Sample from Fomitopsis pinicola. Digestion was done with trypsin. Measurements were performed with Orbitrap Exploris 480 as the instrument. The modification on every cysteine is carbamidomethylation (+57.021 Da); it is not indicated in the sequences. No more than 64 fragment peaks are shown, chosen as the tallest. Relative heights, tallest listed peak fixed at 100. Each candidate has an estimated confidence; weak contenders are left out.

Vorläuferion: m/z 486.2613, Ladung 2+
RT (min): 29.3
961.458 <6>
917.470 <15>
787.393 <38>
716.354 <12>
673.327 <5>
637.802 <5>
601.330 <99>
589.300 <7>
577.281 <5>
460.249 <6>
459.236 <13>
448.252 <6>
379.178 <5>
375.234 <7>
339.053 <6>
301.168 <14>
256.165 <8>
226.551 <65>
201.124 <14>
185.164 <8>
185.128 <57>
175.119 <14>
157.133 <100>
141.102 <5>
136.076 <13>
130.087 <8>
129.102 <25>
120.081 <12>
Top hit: ALADPELSR
Confidence: near certain, 99%
Calculated mass: 970.5084 Da
Mass error: -0.3 ppm
Backbone bonds with an ion: 5 of 8
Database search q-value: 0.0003
What each peak is: 157.133: a2, 601.330: y5, 185.128: b2, 787.393: y7, 201.124: int LS, 175.119: y1, 301.168: y5++, 716.354: y6, 256.165: b3, 375.234: y3